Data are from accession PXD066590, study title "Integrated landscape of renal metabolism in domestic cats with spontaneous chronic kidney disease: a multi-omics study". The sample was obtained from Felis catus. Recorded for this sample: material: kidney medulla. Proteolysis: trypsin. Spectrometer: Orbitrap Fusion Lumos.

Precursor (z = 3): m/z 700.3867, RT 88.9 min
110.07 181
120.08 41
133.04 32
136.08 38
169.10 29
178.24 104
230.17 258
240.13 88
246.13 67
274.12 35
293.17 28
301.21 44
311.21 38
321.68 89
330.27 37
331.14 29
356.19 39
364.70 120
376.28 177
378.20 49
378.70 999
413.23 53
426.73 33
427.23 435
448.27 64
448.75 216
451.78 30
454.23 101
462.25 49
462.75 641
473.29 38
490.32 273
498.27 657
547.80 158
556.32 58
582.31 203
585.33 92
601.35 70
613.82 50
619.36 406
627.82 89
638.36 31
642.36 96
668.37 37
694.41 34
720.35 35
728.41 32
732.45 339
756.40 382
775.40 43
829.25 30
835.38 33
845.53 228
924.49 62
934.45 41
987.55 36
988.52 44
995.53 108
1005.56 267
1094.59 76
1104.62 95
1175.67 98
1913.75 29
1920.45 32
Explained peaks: 110.07 is imm. H | 120.08 is imm. F | 133.04 is imm. C(cam) | 169.10 is int PA | 230.17 is whole tag | 240.13 is int PAA | 246.13 is int C(cam)L-CO | 274.12 is int C(cam)L | 293.17 is b3^2 | 301.21 is b1 | 321.68 is b4^2 | 331.14 is int AVC(cam) | 376.28 is y1 | 378.70 is b5^2 | 427.23 is b6^2 | 448.27 is b2 | 454.23 is b7-NH3^2 | 462.75 is b7^2 | 473.29 is y2-NH3 | 490.32 is y2 | 498.27 is b8^2 | 547.80 is b9^2 | 585.33 is b3 | 601.35 is y3-H2O | 619.36 is y3 | 627.82 is b10^2 | 642.36 is b4 | 728.41 is a5 | 732.45 is y4 | 756.40 is b5 | 845.53 is y5 | 924.49 is b7 | 987.55 is y6-H2O | 988.52 is y6-NH3 | 995.53 is b8 | 1005.56 is y6 | 1094.59 is b9 | 1104.62 is y7 | 1175.67 is y8
Top hit: (tmt)-AFHGNPAAVC(cam)LLENK(tmt)
Certainty: near certain
Modified residues: a TMT 6/10/11-plex tag on the N-terminus, carbamidomethylation on C10 and a TMT 6/10/11-plex tag on K15; Chemical formula: C88[13C]8H153N23[15N]2O25S; Calculated mass: 2098.1399 Da; Precursor mass error: -0.8 ppm; Matched intensity: 83%; Cleavages seen: 14 of 14; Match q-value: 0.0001; Source protein: Phenazine biosynthesis like protein domain containing (PBLD, A0ABI7ZBV2); Position in protein: 15-29; Protein's organism: Felis catus